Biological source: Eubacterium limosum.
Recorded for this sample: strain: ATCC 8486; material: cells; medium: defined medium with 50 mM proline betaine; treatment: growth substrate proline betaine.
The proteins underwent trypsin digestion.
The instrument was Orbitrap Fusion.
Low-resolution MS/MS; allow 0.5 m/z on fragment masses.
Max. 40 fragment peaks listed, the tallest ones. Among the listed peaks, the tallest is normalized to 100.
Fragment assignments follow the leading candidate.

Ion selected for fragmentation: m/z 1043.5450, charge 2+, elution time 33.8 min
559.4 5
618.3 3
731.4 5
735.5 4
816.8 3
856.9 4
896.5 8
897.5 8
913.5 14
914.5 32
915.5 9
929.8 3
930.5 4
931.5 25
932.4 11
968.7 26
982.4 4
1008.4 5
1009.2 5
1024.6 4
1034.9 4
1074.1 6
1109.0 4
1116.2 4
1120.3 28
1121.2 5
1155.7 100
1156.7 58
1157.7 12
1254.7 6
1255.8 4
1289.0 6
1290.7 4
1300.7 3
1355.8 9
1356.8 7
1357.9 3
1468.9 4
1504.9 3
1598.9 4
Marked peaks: {"y5": 559.4, "y11": 1155.7, "y12": 1254.7, "y13": 1355.8, "y14": 1468.9, "b5": 618.3, "b6": 731.4, "b8": 931.5, "b8-18": 913.5, "b8-17": 914.5, "b8-17 isotope": 915.5, "b8 isotope": 932.4, "y11 isotope": 1156.7, "y12 isotope": 1255.8, "y13 isotope": 1356.8}
Likeliest peptide: INNM(+15.99)EITVPEGITVLEAAR (confidence 90%)
Calculated monoisotopic mass: 2085.0776 Da | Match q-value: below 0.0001 | Observed mass: 2085.075 Da | Residues whose order the peaks leave open: I1-E5, P9-V14, L15-R19